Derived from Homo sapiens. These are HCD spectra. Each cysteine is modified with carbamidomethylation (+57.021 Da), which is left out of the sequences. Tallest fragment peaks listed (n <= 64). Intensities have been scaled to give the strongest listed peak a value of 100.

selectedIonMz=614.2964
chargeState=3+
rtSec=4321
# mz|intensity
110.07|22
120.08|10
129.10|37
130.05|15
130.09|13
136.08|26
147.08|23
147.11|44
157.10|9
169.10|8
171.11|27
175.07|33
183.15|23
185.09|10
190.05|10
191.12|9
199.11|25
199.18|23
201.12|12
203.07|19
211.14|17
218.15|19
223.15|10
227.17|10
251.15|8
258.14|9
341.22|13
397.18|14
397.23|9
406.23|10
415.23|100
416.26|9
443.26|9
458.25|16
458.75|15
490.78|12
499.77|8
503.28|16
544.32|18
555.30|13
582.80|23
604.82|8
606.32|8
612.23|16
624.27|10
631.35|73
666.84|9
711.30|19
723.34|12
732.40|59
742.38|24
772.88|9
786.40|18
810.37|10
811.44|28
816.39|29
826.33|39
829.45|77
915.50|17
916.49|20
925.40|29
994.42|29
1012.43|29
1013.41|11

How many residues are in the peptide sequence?
Length: 17 residues.

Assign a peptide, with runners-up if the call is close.
DSSGQHVDVSPTSQRLQ
Certainty: firm, 99%
Could also be: n/a

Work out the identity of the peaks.
ion	m/z
y7++	415.23
y7+	829.45
y5+	631.35
y6+	732.40
b8+	826.33
a2+	175.07
b9+	925.40
b10+	1012.43
b10-H2O+	994.42
y7-H2O+	811.44
int. PT-CO	171.11
int. PT	199.11
y1+	147.08
imm(H)	110.07
y8+	916.49
b2+	203.07
b7+	711.30
y4+	544.32
b6+	612.23
y8++	458.75
y1-NH3+	130.05
y7-H2O++	406.23
int. SP	185.09
int. SP-CO	157.10
y3+	416.26
y9-NH3++	499.77
y11-H2O++	606.32

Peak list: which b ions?
b2, b6, b7, b8, b9 and b10.

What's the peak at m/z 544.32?
m/z 544.32 is identified as y4+, representing the last 4 residues (QRLQ), charge 1+.

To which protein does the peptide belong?
Aconitate hydratase, mitochondrial (ACO2, Q99798), residues 550 to 566.